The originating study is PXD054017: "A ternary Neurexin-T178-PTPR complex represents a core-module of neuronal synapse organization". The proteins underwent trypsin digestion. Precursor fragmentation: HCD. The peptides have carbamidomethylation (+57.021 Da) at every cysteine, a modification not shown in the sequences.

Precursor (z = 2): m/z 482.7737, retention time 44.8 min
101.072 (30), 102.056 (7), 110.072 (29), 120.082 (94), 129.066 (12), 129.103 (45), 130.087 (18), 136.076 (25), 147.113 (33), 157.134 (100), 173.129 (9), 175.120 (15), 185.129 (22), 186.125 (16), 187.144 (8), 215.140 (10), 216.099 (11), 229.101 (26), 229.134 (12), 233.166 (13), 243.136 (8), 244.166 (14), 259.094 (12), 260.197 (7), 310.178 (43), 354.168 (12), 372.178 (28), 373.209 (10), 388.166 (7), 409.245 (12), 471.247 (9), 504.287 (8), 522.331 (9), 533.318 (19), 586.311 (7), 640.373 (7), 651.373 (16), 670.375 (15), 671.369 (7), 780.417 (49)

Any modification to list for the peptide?
No, there is none to report.

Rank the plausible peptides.
  ALEELVYK, 99%

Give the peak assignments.
a2 = 157.134 | y6 = 780.417 | y1-18 = 129.103 | y2 = 310.178 | y1 = 147.113 | internal LEE = 372.178 | immonium Y = 136.076 | b2 = 185.129 | y1-17 = 130.087 | y5 = 651.373 | internal LEE-18 = 354.168 | y3 = 409.245 | internal EELV = 471.247 | y4 = 522.331 | immonium E = 102.056

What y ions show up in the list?
y1, y2, y3, y4, y5 and y6.

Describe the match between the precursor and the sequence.
Since the calculated m/z is 482.7711, the error works out to +5.3 ppm.